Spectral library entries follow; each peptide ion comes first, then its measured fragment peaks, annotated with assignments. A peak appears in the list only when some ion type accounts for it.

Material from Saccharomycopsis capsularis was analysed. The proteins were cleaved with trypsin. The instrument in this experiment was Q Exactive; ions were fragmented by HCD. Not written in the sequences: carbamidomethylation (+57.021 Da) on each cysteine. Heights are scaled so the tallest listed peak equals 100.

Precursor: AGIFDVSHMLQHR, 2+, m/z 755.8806
[
{101.072, 5} a2
{110.072, 43} Imm-H
{120.081, 66} Imm-F
{143.118, 6} internal GI-CO
{157.109, 6} y1-H2O
{158.093, 6} y1-NH3
{171.114, 9} internal GI
{175.119, 63} y1
{187.108, 8} internal VS
{225.099, 14} internal SH
{235.108, 7} internal FD-CO
{242.149, 50} b3
{261.161, 7} internal IF
{263.102, 18} internal FD
{295.152, 7} y2-NH3
{312.178, 30} y2
{356.139, 7} internal SHM
{376.187, 11} internal IFD
{411.214, 18} y6++
{433.209, 10} internal GIFD
{440.235, 24} y3
{454.729, 11} y7++
{486.235, 6} b5-H2O
{553.320, 38} y4
{561.774, 12} y9++
{635.310, 27} y10++
{684.361, 55} y5
{691.854, 7} y11++
{720.363, 9} y12++
{746.879, 6} parent-H2O++
{809.391, 14} b8-H2O
{821.418, 55} y6
{891.425, 10} y7-NH3
{908.450, 100} y7
{958.439, 10} b9
{1007.524, 25} y8
{1122.546, 38} y9
{1269.616, 17} y10
]
Posterior probability: 0.99